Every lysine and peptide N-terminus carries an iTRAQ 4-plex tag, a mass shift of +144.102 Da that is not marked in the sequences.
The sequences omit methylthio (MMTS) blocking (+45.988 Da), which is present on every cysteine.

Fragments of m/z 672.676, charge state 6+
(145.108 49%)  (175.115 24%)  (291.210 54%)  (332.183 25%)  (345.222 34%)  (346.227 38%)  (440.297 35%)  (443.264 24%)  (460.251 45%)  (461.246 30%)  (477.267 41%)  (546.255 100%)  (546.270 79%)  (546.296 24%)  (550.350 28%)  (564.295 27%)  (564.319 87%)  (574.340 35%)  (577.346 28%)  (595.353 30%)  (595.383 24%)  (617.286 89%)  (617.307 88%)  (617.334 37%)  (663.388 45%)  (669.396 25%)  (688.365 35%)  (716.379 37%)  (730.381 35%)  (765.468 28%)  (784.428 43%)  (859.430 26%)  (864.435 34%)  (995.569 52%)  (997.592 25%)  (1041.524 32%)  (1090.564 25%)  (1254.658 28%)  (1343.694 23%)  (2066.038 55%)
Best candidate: SQADALEEALDVDDLEADRKPEDLQLSIVSGEK (0.60)
Observed mass: 4030.012 Da
Ion assignments: 291.210 is y1 | 564.319 is y4 | 663.388 is y5 | 546.270 is b4 | 617.307 is b5 | 730.381 is b6 | 859.430 is b7 | 460.251 is y3-NH3 | 546.296 is y4-H2O | 1041.524 is b9-H2O

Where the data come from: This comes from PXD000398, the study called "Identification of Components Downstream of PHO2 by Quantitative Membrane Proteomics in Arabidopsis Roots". Organism: Arabidopsis thaliana. Sample conditions: material: root; fraction: SCX fraction 48. Enzymatic digestion was performed using trypsin. Recorded on TripleTOF 5600.